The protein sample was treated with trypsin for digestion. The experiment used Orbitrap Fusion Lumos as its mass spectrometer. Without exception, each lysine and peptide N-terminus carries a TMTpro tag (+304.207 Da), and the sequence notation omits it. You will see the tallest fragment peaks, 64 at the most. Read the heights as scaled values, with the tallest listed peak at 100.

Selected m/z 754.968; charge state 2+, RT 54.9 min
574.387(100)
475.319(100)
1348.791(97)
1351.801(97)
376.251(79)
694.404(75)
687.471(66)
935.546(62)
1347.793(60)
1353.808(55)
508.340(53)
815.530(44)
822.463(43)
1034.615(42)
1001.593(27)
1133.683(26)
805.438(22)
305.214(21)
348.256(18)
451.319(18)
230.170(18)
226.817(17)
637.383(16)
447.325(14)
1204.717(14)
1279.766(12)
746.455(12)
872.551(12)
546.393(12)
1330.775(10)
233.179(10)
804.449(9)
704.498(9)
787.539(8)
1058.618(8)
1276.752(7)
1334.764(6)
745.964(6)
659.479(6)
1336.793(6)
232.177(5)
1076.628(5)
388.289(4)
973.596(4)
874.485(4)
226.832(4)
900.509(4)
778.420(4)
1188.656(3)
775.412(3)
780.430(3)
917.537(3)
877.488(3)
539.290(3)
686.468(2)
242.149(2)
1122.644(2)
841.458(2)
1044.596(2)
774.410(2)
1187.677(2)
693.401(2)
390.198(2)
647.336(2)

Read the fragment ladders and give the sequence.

The precursor m/z of 754.968 at charge 2+ translates to a neutral mass of 1507.921 Da.

y ions: C-terminus first, starting mass water plus a proton (19.018):
y1 451.319: +432.301 = K(+304.21)
y2 508.340: +57.021 = G
y3 637.383: +129.043 = E
y4 694.404: +57.021 = G
y5 822.463: +128.059 = Q
y6 935.546: +113.083 = L/I
y7 1034.615: +99.069 = V
y8 1133.683: +99.068 = V
MH+ exceeds the last y ion by 375.25, corresponding to A with the terminal +304.21

Beginning at a proton (1.007), read the b ions from the N-terminus:
b1 376.251: +375.244 = A with the terminal +304.21
b2 475.319: +99.068 = V
b3 574.387: +99.068 = V
b4 687.471: +113.084 = L/I
b5 815.530: +128.059 = Q
b6 872.551: +57.021 = G
b7 1001.593: +129.042 = E
b8 1058.618: +57.025 = G
Mass difference, last b ion to MH+ minus H2O: 432.30 = K(+304.21)

Calculated mass 1507.922 Da; matched peptide AVVLQGEGK. The masses do not tell L from I, so that choice is not read from the ladders.

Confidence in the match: confident
Peak annotations:
- y(1), 451.32
- y(2), 508.34
- y(3), 637.38
- y(4), 694.40
- y(5), 822.46
- y(6), 935.55
- y(7), 1034.62
- y(8), 1133.68
- b(1), 376.25
- b(2), 475.32
- b(3), 574.39
- b(4), 687.47
- b(5), 815.53
- b(6), 872.55
- b(7), 1001.59
- b(8), 1058.62
- y(5)-H2O, 804.45
- y(5)-NH3, 805.44
- y(6)-H2O, 917.54
- a(1), 348.26
- a(2), 447.33
- a(3), 546.39
- a(4), 659.48
- a(5), 787.54
- a(7), 973.60
- prec-H2O^2, 745.96
- prec-NH3^2, 746.46
- int(LQ), 242.15
- intact tag, 305.21